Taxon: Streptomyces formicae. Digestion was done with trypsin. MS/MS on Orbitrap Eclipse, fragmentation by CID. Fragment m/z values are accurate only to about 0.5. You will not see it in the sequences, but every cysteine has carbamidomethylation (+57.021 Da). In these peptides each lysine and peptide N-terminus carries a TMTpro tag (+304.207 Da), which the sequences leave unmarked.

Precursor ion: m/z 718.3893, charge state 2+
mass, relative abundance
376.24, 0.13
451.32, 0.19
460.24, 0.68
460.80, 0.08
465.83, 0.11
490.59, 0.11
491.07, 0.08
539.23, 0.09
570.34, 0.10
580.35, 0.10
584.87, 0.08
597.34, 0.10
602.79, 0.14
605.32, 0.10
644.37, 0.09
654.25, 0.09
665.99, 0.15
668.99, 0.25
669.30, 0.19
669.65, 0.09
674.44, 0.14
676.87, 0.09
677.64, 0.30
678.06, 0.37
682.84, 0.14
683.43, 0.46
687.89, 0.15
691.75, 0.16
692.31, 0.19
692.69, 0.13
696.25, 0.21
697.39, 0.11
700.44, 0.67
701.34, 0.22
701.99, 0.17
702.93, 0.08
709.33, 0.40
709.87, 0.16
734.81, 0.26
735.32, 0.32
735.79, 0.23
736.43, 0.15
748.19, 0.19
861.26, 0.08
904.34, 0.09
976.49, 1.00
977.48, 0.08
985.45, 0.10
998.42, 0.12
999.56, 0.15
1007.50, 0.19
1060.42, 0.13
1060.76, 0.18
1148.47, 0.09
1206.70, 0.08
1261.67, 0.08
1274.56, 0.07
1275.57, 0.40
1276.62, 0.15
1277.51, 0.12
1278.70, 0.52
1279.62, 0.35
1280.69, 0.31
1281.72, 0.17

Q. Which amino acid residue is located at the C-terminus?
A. That is arginine (R).

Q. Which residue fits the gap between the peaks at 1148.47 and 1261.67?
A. Delta = 113.20; match: leucine or isoleucine (L/I) (residue mass 113.08).

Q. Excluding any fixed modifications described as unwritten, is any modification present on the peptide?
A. No, nothing to report.

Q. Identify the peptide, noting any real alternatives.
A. AGGEELDTALR
Reliability: confident

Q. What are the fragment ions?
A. [(376.24, "b1+"), (460.24, "y4+"), (709.33, "p-H2O++"), (748.19, "b5+"), (861.26, "b6+"), (976.49, "b7+"), (977.48, "b7+ isotope"), (985.45, "y9-H2O+"), (1060.42, "y10+"), (1148.47, "b9+"), (1261.67, "b10+")]

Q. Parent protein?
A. TIGR03364 family FAD-dependent oxidoreductase (J4032_31270, A0ABY3WRT1), residues 52 to 62; it is shared, with other genes numbering 1.

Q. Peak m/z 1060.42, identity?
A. The identity of the m/z 1060.42 peak is y10+: the last 10 residues (GGEELDTALR), charge 1+.

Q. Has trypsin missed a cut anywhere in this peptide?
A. The peptide contains none.

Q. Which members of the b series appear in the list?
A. b1, b5, b6, b7, b9 and b10.